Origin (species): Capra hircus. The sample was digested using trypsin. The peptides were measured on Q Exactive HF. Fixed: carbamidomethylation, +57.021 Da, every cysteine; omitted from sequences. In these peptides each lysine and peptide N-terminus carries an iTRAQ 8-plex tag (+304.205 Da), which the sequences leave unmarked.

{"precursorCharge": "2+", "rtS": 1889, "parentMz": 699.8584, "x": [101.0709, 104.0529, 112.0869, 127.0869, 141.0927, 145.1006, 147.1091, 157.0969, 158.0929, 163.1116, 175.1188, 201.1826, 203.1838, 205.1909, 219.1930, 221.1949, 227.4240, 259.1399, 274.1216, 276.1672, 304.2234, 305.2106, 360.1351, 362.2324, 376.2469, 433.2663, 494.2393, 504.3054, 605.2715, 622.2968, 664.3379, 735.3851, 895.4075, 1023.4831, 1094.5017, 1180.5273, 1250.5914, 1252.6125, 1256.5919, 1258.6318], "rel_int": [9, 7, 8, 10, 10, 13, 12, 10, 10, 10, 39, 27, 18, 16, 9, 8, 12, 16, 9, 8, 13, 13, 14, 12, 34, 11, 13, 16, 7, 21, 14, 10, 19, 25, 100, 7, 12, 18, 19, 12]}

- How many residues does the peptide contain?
  9 residues in total.

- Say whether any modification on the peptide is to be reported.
  Nope.

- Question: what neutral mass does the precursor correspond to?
  Taking the proton mass 1.00728 off the m/z and then multiplying by 2 gives 1397.702 Da.

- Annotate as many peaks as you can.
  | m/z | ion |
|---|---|
| 175.1188 | y1 |
| 276.1672 | y2 |
| 494.2393 | y4 |
| 622.2968 | y5 |
| 735.3851 | y6 |
| 895.4075 | y7 |
| 1023.4831 | y8 |
| 376.2469 | b1 |
| 504.3054 | b2 |
| 664.3379 | b3 |
| 158.0929 | y1-NH3 |
| 259.1399 | y2-NH3 |
| 605.2715 | y5-NH3 |
| 101.0709 | imm(Q) |
| 104.0529 | imm(M) |
| 112.0869 | imm(R-NH3) |
| 305.2106 | tag ion |

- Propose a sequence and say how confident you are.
  AQCIQSMTR (prob. 0.99)

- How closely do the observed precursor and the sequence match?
  The calculated m/z comes out at 699.8604, for an error of -2.8 ppm.

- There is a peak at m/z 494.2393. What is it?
  At m/z 494.2393: y4, corresponding to the last 4 residues (SMTR), charge 1+.